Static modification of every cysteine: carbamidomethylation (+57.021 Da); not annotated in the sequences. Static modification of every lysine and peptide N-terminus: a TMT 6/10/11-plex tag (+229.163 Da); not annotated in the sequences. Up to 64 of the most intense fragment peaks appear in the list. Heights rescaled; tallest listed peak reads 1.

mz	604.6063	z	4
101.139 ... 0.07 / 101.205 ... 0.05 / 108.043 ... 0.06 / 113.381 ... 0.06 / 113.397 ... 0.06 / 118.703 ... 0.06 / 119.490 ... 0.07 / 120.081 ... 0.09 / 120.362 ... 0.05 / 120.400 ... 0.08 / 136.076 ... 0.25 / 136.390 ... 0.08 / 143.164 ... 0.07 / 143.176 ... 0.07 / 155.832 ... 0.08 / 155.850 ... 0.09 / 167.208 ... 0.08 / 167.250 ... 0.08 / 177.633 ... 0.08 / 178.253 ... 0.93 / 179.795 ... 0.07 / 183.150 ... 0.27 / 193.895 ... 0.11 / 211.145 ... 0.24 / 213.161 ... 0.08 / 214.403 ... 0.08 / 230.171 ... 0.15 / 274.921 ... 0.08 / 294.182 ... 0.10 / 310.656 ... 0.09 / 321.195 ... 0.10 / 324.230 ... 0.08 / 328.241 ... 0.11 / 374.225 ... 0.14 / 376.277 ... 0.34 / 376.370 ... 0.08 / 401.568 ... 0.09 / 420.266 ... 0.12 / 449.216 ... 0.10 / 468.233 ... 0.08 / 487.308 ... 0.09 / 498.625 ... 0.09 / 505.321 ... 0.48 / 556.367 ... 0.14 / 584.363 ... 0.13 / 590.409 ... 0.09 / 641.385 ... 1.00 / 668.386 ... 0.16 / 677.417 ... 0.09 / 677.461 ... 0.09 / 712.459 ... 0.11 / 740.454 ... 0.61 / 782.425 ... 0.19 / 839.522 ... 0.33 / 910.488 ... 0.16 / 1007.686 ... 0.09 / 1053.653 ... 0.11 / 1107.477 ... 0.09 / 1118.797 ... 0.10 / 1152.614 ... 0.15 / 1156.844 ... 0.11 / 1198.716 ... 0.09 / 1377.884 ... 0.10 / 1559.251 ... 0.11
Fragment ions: y1 (376.277); y2 (505.321); y3 (668.386); y4 (782.425); y5 (910.488); y7 (1152.614); b2 (374.225); b4 (584.363); b5 (641.385); b6 (740.454); b7 (839.522); b9 (1053.653); y2-18 (487.308); a4 (556.367); a6 (712.459); PI-28 internal (183.150); PI internal (211.145); VI internal (213.161); PLL internal (324.230); immonium Y (136.076); tag ion (230.171)
Potential peptides:
* SGPIGVVITPLLEQNYEK (0.99)
PTMs: only the fixed ones
Theoretical neutral mass: 2414.3827 Da
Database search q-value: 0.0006
Neutral mass: 2414.396 Da
Stretches of unproven order: S1-G2, P3-I4, I8-T9, P10-L11, L12-E13

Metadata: The origin of the sample is Desulfitobacterium hafniense DCB-2. The digesting enzyme was trypsin. How were the spectra acquired? On Orbitrap Fusion Lumos, using HCD.